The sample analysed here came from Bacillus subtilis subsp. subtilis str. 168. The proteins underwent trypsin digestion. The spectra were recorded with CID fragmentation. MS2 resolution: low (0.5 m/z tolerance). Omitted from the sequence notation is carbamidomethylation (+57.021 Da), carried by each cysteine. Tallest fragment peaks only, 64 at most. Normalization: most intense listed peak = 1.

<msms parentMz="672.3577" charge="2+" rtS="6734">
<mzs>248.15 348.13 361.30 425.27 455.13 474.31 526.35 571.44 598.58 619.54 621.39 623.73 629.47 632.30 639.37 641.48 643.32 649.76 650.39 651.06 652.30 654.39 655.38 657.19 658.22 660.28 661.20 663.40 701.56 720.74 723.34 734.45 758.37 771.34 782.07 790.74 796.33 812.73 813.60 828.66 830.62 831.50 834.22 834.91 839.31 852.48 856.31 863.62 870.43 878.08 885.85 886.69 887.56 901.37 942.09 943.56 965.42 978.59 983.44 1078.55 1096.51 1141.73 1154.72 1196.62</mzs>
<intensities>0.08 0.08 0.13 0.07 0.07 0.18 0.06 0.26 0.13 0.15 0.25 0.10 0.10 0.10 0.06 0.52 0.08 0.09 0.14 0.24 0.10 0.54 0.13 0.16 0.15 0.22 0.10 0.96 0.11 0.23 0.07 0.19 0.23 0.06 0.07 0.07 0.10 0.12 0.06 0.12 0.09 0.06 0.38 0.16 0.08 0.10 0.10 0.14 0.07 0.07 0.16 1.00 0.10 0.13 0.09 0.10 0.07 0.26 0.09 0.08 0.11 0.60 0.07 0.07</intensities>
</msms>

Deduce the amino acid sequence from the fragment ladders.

Charge 2+ and m/z 672.3577 put the neutral mass of the precursor at 1342.701 Da.

The y ions, taken from the C-terminus, build up from water plus a proton (19.018):
y2 248.15: +229.13 = a gap consistent with D + N, or K/Q + T
y3 361.30: +113.15 = L/I
y4 474.31: +113.01 = L/I
y5 621.39: +147.08 = F
y6 734.45: +113.06 = L/I
y7 863.62: +129.17 = E
y8 978.59: +114.97 = D
y9 1141.73: +163.14 = Y
Last y ion to whole peptide (MH+): 201.98 = a gap consistent with A + M, or D + S, or T + T

From the N-terminus, the b series, with one proton (1.007) as its origin:
b? 723.34: +722.33 = a gap (residues unknown)
b? 870.43: +147.09 = F
b? 983.44: +113.01 = L/I
b? 1096.51: +113.07 = L/I
From the final b ion to the full peptide (MH+, water subtracted): 229.19 = a gap consistent with D + N, or K/Q + T

That gives (201.98 Da)YDELFLL(229.13 Da); these steps do not settle the rest. L stands for leucine or isoleucine, which have the same mass.

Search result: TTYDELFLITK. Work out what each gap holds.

TT accounts for the 201.98 gap (calc. 202.095).
TK accounts for the 229.13 gap (calc. 229.143).
The whole peptide comes to 1342.702 Da, against 1342.701 measured.

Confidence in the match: near certain
Labelled peaks: 248.15 [y2+], 348.13 [b3-H2O+], 361.30 [y3+], 474.31 [y4+], 571.44 [y9++], 621.39 [y5+], 663.40 [prec-H2O++], 723.34 [b6+], 734.45 [y6+], 852.48 [b7-H2O+], 863.62 [y7+], 870.43 [b7+], 965.42 [b8-H2O+], 978.59 [y8+], 983.44 [b8+], 1078.55 [b9-H2O+], 1096.51 [b9+], 1141.73 [y9+]